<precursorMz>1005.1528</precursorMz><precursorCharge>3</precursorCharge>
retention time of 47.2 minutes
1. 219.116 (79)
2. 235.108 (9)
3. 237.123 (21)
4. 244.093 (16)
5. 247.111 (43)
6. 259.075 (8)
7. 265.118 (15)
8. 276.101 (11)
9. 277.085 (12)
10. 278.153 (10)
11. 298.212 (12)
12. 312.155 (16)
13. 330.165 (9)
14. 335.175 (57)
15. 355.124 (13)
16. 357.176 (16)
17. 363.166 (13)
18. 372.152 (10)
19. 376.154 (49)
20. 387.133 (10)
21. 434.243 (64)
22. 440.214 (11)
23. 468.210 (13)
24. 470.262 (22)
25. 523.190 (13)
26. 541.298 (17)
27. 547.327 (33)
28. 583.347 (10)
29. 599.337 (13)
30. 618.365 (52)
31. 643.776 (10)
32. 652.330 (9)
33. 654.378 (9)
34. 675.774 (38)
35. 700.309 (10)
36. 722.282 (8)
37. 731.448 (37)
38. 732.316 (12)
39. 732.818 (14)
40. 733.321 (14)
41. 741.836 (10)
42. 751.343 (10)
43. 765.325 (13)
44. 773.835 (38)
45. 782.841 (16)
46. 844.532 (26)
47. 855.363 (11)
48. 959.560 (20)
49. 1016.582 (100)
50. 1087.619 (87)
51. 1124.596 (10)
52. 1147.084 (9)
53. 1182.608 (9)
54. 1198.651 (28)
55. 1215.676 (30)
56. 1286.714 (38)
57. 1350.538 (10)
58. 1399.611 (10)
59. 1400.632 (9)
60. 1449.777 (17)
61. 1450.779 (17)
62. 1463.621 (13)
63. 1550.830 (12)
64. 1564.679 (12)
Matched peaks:
219.116,a2
235.108,YA internal
237.123,TY-CO internal
244.093,NE internal
247.111,b2
259.075,EM(+15.99)-H2O internal
265.118,TY internal
276.101,M(+15.99)Q internal
277.085,EM(+15.99) internal
278.153,y2
298.212,IIA internal
312.155,b3-CH4SO
335.175,y3
357.176,NEL internal
363.166,YAQ internal
372.152,QAGD internal
376.154,b3
434.243,y4
523.190,b4
547.327,y5
599.337,y12-H2O^2
618.365,y6
675.774,b11^2
722.282,b6
731.448,y7
732.316,b12^2
732.818,b12^2 iso1
733.321,b12^2 iso2
773.835,b13-H2O^2
782.841,b13^2
844.532,y8
855.363,b14-H2O^2
959.560,y9
1016.582,y10
1087.619,y11
1198.651,y12-NH3
1215.676,y12
1286.714,y13
1350.538,b11
1449.777,y14
1450.779,y14 iso1
1463.621,b12
1550.830,y15
1564.679,b13
Top candidate: M(+15.99)VEM(+15.99)QANDRNELTYAQAGDIIAIVGMK [high]
Mods: oxidation on M1 and oxidation on M4 | Elemental formula: C126H209N35O44S3 | Precursor error: +0.4 ppm | Explained intensity: 84% | Source protein: Elongation factor G (fusA, B6ENH1) | Observed mass: 3012.437 Da | Order taken from the database: M1-V2, Q5-A6, N7-E11, M26-K27

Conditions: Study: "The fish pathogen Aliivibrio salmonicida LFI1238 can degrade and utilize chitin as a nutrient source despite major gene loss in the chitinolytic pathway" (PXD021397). Taxonomy: Aliivibrio salmonicida LFI1238. Recorded for this sample: strain: LFI1238; medium: minimal medium with 1% beta-chitin as sole carbon source; time: mid-exponential phase. Proteins were digested with trypsin. Instrument = Q Exactive; fragmentation = HCD.